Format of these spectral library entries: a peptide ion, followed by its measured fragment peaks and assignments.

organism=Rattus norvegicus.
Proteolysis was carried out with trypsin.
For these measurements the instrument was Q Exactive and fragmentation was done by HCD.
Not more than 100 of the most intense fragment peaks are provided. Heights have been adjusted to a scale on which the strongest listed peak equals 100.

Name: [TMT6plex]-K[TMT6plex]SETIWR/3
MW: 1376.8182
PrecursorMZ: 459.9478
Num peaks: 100
112.087 12 R-NH3 immonium
115.087 4
116.071 12
132.081 7
155.126 3
157.108 3 y1-H2O
158.092 18 y1-NH3
158.136 2
159.092 88 W immonium
170.060 5
173.150 3
175.119 87 y1
176.160 4
186.153 4
187.086 4
187.144 3
188.159 5
198.087 3
229.108 5
230.170 44 cleaved tag
247.197 4
280.220 19
294.218 9 b1 2+
299.150 9
300.119 3 internal SET-H2O
307.695 3
318.129 3 internal SET
323.736 7
327.145 11
337.733 7 b2 2+
344.171 20 y2-NH3
361.198 9 y2
376.276 3
388.257 15
401.265 6
401.767 7
402.254 45 b3 2+
416.766 3
430.302 4
430.764 14
432.312 3
433.310 3
438.781 41
443.774 10 b4-H2O 2+
445.270 8
449.942 3
452.285 3
452.779 100 b4 2+
453.943 7 parent-H2O 3+
463.307 3
473.309 6
474.282 6 y3
486.318 3
487.307 7
495.323 50
500.316 4 b5-H2O 2+
508.828 3
509.321 47 b5 2+
518.328 3
574.835 18
575.331 23 y4
576.391 3
588.366 5
589.340 3
589.844 3
601.842 9
602.342 10
610.353 43
610.396 4
610.853 86
610.895 7
612.357 76
625.352 3
640.366 3
646.370 3
648.382 3
704.371 4 y5
746.424 3
747.429 4
750.433 3
791.404 20 y6
803.501 3 b3
832.512 3
835.523 3
860.509 7
862.517 4
863.517 4
876.553 3 a4
904.549 9 b4
989.638 3 a5
991.535 4
1017.640 3 b5
1045.544 4
1046.581 4
1050.565 3
1061.571 12
1063.569 20
1065.573 8
1067.592 15
1069.585 15
Probability correct: 99%

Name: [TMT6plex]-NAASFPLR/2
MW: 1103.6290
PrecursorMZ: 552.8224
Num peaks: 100
105.165 1
105.276 2
105.279 1
105.499 1
105.502 1
105.610 1
105.613 1
110.072 8
112.087 8 R-NH3 immonium
113.071 1
115.087 6
116.071 8
120.081 42 F immonium
156.113 4
157.109 3 y1-H2O
158.092 16 y1-NH3
173.150 5
175.119 100 y1
175.157 3
176.160 5
183.149 25 internal PL-CO
186.087 1
186.153 2
188.160 5
207.113 1
211.144 19 internal PL
211.153 1
223.155 1
228.171 6
229.155 1
230.114 1 internal AAS
230.170 51 cleaved tag
245.128 1 internal FP
247.197 2
248.180 1
255.145 1
257.124 1
271.176 11 y2-NH3
273.213 1
278.158 2
287.163 1
288.203 2 y2
316.218 10 a1
325.224 5
326.146 2
343.234 2
343.254 1
344.213 27 b1
345.197 1
351.201 1
351.692 4
359.171 1
368.229 54 y3-NH3
376.276 5
385.256 18 y3
387.255 12 a2
388.230 3
400.324 4
400.355 1
400.378 2
409.223 1
415.250 19 b2
436.254 1
458.293 2 a3
486.287 28 b3
515.296 6 y4-NH3
521.317 14
525.335 5
532.324 7 y4
537.818 1
543.310 1
543.817 5 parent-H2O 2+
544.309 13 parent-NH3 2+
545.324 8 a4
545.805 2
555.308 23 b4-H2O
573.319 79 b4
619.358 7 y5
654.400 1
674.380 5
690.393 13 y6
692.391 25 a5
702.376 23 b5-H2O
703.371 4
720.387 63 b5
761.431 19 y7
771.412 1
817.445 6 b6
858.444 5
875.474 14
902.529 2 a7
929.487 4
930.522 9 b7
931.501 2
932.498 6
946.510 23
947.509 48
949.519 39
950.517 47
950.604 1
Probability correct: 99%

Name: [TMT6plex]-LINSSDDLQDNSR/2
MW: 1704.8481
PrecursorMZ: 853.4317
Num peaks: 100
101.071 2 Q immonium
108.274 3
108.278 2
110.072 2
112.087 5 R-NH3 immonium
113.071 2
115.087 2
158.092 8 y1-NH3
173.150 8
175.119 29 y1
175.156 4
186.153 6
188.160 5
201.124 1
202.082 5 internal NS
227.114 1
229.167 1
229.186 2
230.078 2 internal DN
230.170 100 cleaved tag
242.150 2 internal LQ
244.093 2 internal QD
245.124 9 y2-NH3
262.151 9 y2
315.259 45 a1
318.095 2 internal SDD
341.157 2
342.140 4
342.271 4
343.254 85 b1
358.184 5 y3-H2O
359.167 18 y3-NH3
376.194 72 y3
400.546 2
400.784 2
400.815 5
400.840 2
401.068 2
428.344 10 a2
439.155 2
456.338 34 b2
474.195 6 y4-NH3
491.221 9 y4
500.200 1
542.388 2 a3
570.381 20 b3
602.253 2 y5-NH3
619.279 6 y5
629.418 5 a4
632.251 2
639.403 1 b4-H2O
657.412 10 b4
715.338 2 y6-NH3
716.450 1 a5
732.363 63 y6
744.444 5 b5
762.454 1
830.365 5 y7-NH3
835.500 1
838.424 1
841.455 2 b6-H2O
844.424 11 parent-H2O 2+
844.918 18 parent-NH3 2+
847.390 35 y7
859.471 24 b6
880.367 1
902.516 5
956.482 4 b7-H2O
957.473 6 b7-NH3
962.415 2 y8
973.496 2
974.498 62 b7
1049.447 4 y9
1051.100 1
1059.584 2 a8
1087.582 13 b8
1104.594 1
1118.473 4 y10-H2O
1136.479 17 y10
1149.295 1
1215.638 4 b9
1216.472 1
1233.498 10 y11-NH3
1250.523 28 y11
1261.486 1
1313.643 4 b10-NH3
1330.668 12 b10
1346.587 2 y12-NH3
1363.606 33 y12
1444.707 1 b11
1476.693 12
1516.685 2
1530.713 2
1531.703 5
1533.710 6
1535.701 1
1547.715 4
1548.726 25
1550.737 30
1551.738 38
Probability correct: 99%